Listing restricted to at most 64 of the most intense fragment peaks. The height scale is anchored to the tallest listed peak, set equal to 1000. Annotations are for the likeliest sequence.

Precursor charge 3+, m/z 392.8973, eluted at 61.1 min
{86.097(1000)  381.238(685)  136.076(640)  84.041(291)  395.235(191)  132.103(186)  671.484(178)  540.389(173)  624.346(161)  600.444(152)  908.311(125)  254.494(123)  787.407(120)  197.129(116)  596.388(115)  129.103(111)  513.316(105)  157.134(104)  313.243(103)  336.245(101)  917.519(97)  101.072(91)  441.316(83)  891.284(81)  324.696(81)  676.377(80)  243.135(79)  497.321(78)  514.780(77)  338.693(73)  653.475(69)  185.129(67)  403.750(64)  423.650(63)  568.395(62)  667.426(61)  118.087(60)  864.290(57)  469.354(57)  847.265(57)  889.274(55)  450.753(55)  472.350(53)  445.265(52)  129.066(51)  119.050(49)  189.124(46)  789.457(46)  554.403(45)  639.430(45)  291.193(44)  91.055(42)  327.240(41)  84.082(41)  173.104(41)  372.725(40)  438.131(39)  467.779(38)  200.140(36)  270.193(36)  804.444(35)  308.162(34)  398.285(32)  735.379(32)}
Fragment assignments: 84.082 [K-17 immonium], 86.097 [L/I immonium], 101.072 [Q immonium], 132.103 [y_1], 136.076 [Y immonium], 243.135 [y_2-17], 270.193 [b_2], 338.693 [b_5(2+)], 395.235 [b_6(2+)], 398.285 [b_3], 450.753 [b_7-17(2+)], 513.316 [b_4], 514.780 [b_8-17(2+)], 676.377 [b_5], 789.457 [b_6], 917.519 [b_7]
Assignment: RLKDYIQQL, probability 99%
PTMs: none
Elemental formula: C53H89N15O15
Share of listed intensity explained: 39%
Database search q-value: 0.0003
From protein: Colorectal mutant cancer protein (MCC, P23508)
Location: 568-576
Order not shown by the fragments: R1-L2

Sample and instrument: Origin (species): Homo sapiens. Recorded for this sample: extract: MHC class I immunoprecipitated peptides. Note that the peptides were measured with no protease digestion. Data were collected on orbitrap.